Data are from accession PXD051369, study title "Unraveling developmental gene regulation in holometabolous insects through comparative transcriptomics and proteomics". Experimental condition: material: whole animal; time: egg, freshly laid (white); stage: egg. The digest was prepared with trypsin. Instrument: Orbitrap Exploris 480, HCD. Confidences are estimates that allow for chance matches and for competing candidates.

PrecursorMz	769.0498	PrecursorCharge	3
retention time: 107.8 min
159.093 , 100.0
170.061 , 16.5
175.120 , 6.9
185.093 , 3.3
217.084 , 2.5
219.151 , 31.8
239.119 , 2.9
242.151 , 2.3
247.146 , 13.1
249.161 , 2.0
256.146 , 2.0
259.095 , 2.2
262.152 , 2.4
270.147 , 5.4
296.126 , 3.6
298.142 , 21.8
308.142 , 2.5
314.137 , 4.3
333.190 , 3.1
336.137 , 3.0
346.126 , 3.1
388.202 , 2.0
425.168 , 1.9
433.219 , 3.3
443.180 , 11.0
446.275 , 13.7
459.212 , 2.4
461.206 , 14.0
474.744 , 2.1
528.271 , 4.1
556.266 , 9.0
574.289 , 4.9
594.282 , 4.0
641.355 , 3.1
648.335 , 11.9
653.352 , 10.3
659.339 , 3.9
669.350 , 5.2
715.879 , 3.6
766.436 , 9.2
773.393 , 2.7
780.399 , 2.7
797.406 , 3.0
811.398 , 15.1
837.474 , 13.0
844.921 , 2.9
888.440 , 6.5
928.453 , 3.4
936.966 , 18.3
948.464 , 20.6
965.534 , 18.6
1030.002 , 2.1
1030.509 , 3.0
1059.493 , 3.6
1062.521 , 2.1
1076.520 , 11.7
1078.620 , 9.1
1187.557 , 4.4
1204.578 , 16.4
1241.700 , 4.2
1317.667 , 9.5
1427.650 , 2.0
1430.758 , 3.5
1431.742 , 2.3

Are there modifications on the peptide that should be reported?
Nope.

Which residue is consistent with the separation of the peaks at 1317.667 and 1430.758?
Measured gap 113.091 versus residue mass 113.084: a match to leucine or isoleucine (L/I).

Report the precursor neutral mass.
Computed: 2304.128 Da. Method: (m/z − 1.00728) × 3.

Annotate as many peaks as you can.
175.120 y1; 262.152 y2; 333.190 y3; 446.275 y4; 648.335 y6; 811.398 y7; 948.464 y8; 1076.520 y9; 1204.578 y10; 1317.667 y11; 659.339 y11^2; 1430.758 y12; 715.879 y12^2; 780.399 y13^2; 844.921 y14^2; 888.440 y15^2; 936.966 y16^2; 1030.002 y17^2; 247.146 b2; 1059.493 y9-17; 1187.557 y10-17; 594.282 y10-17^2; 928.453 y16-17^2; 219.151 a2; 185.093 int(PS); 217.084 int(SE); 242.151 int(LQ); 259.095 int(EE); 296.126 int(PSE-18); 314.137 int(PSE); 346.126 int(SEE); 443.180 int(PSEE); 459.212 int(SEEL); 556.266 int(PSEEL); 669.350 int(PSEELL); 159.093 Imm-W; 1030.509 y17^2 M+1

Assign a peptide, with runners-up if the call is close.
FVWPSEELLQQHYSDLASR (prob. 99%)

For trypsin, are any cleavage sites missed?
No.

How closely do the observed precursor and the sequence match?
Expected m/z 769.0464; deviation +4.4 ppm.

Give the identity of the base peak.
That's Imm-W at m/z 159.093, in other words the immonium ion of tryptophan.

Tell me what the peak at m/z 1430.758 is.
The m/z 1430.758 peak is y12, meaning the last 12 residues (LLQQHYSDLASR), charge 1+.